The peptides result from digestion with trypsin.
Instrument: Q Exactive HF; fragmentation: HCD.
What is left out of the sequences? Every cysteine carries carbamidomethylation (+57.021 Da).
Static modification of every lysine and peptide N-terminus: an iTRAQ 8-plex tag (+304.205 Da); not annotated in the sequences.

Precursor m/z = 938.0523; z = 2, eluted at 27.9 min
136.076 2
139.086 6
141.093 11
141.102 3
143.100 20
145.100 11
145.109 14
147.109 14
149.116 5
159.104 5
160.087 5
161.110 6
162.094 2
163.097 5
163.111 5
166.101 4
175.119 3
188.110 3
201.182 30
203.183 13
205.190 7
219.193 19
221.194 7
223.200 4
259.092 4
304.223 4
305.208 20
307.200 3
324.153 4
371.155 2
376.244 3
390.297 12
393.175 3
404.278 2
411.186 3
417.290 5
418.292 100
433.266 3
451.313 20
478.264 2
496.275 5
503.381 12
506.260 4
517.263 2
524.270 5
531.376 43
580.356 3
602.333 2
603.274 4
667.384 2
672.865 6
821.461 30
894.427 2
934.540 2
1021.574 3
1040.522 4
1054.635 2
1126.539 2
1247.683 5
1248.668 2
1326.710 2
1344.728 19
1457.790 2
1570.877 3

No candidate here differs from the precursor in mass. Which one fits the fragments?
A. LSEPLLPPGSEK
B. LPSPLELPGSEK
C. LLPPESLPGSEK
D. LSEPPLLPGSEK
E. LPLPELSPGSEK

Answer: C

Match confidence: 0.99
Annotation: 451.313 -> y_1, 580.356 -> y_2, 667.384 -> y_3, 821.461 -> y_5, 934.540 -> y_6, 1021.574 -> y_7, 1247.683 -> y_9, 1344.728 -> y_10, 672.865 -> y_10(2+), 1457.790 -> y_11, 418.292 -> b_1, 531.376 -> b_2, 1054.635 -> b_7, 1326.710 -> y_10-18, 390.297 -> a_1, 503.381 -> a_2, 324.153 -> internal-PPE, 371.155 -> internal-PGSE, 411.186 -> internal-PPES, 524.270 -> internal-PPESL, 305.208 -> tag ion